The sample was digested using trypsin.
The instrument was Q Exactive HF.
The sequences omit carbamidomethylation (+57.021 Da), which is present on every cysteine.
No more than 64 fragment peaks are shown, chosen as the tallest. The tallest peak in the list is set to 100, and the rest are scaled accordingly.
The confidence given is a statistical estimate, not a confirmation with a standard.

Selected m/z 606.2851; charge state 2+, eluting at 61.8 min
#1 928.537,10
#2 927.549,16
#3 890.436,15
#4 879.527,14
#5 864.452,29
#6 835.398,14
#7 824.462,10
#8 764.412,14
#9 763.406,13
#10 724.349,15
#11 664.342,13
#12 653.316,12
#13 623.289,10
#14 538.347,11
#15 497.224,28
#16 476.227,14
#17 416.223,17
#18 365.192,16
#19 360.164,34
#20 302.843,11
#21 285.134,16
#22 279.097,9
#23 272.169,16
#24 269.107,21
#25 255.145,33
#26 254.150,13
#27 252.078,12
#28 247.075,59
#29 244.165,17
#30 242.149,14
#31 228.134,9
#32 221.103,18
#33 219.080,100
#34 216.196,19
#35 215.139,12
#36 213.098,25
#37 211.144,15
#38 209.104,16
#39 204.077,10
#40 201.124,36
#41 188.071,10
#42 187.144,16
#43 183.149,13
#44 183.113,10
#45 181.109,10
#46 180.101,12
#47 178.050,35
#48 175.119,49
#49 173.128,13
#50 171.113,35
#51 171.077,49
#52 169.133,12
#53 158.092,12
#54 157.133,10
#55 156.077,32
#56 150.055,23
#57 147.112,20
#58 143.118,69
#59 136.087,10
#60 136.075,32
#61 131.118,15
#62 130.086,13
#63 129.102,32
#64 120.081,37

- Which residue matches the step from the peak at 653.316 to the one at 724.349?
  The peaks are 71.033 apart, matching alanine (A) with residue mass 71.037.

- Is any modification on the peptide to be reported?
  No, none to report.

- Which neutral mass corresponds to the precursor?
  From (m/z − 1.00728) × 2 we get 1210.556 Da.

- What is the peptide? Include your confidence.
  DMLQAGVHFGH
Reliability: confident, 99%
Lower-ranked matches: -

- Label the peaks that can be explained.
  F immonium = 120.08; y1 = 156.08; y2 = 213.10; a2 = 219.08; internal AGV = 228.13; b2 = 247.08; internal AGVH = 365.19; y4 = 497.22; y6 = 653.32; y7 = 724.35

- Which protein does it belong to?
  Small ribosomal subunit protein uS2 (rpsB, B4F2D3, Proteus mirabilis), residues 8 to 18.

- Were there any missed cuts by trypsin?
  Missed cleavages: none.

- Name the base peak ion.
  The peak at m/z 219.080 is assigned to a2, which represents the first 2 residues (DM), charge 1+, minus CO.

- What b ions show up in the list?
  b2.